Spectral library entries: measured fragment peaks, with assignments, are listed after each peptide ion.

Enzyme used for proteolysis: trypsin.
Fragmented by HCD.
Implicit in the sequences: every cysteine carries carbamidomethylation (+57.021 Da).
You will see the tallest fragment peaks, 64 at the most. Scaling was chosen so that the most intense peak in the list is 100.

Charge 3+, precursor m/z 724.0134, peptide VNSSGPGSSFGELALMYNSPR
101.071   6
102.055   9 (imm E)
104.053   12 (imm M)
110.072   9
120.081   31 (imm F)
127.086   9
129.102   10
136.076   24 (imm Y)
143.118   13
147.113   7
157.133   12
169.133   10
171.113   7
171.149   100
175.119   10 (y1)
182.081   6
185.129   7
187.071   7
197.128   7
199.144   48
201.123   12
214.118   17 (b2)
217.136   9
227.102   8
242.150   8
255.145   10 (y2-NH3)
256.165   70
270.182   7
272.173   14 (y2)
284.160   7
303.334   8
340.186   9
341.254   24
359.204   10 (y3)
391.190   9
439.217   17
473.244   22 (y4)
552.299   10
581.278   11 (b7-H2O)
636.308   72 (y5)
637.319   25
706.343   9
767.351   76 (y6)
778.398   99
779.391   16
781.368   23
863.408   7 (y16^2)
880.434   53 (y7)
891.483   22
951.471   44 (y8)
963.485   12
965.440   7
992.523   31
1043.547   8
1064.543   11 (y9)
1079.560   94
1088.446   12 (b12-H2O)
1106.489   25 (b12)
1107.473   10
1161.546   11
1192.629   8
1219.546   7 (b13)
1249.670   84
1250.649   27
ID confidence: near certain